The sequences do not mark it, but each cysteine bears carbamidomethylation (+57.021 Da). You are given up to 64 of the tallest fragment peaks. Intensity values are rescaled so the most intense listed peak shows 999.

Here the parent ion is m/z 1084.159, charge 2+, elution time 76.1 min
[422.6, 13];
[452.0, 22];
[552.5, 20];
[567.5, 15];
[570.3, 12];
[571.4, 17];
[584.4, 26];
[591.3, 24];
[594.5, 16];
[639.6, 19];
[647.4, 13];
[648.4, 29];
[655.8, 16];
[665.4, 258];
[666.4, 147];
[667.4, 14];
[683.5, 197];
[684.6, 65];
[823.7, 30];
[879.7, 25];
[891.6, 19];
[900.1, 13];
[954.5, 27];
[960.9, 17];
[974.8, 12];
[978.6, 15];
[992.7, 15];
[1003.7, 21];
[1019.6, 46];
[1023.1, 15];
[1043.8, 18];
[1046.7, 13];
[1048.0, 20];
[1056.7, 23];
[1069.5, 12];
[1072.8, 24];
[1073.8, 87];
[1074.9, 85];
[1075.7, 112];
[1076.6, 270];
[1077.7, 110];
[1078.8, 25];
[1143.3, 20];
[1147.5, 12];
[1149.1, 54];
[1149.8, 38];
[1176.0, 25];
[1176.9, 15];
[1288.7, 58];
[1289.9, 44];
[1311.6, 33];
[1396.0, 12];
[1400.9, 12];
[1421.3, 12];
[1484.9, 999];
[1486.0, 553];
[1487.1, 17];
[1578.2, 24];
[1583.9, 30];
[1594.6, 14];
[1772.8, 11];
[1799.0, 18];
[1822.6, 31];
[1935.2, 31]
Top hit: VLGVNTVPVLVGPVSYLLLSK
Confidence in the match: probable, 90%
Mods: none; Formula: C103H175N23O27; Calculated monoisotopic mass: 2166.3028 Da; Intensity explained: 68%; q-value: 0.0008; Neutral mass: 2166.303 Da
Ion assignments: b6 at 584.4, b7-H2O at 665.4, b7 at 683.5, b7 iso1 at 684.6, y7 at 823.7, b9 at 879.7, y9 at 1019.6, b11-H2O at 1073.8, y10 at 1076.6, y10 iso1 at 1077.7, y12 at 1288.7, y14 at 1484.9, y14 iso1 at 1486.0, y15 at 1583.9

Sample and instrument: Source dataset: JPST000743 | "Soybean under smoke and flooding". Sample conditions: organism: Glycine max. Protease: trypsin. Acquisition was done on LTQ Orbitrap. Fragment m/z values are accurate only to about 0.5.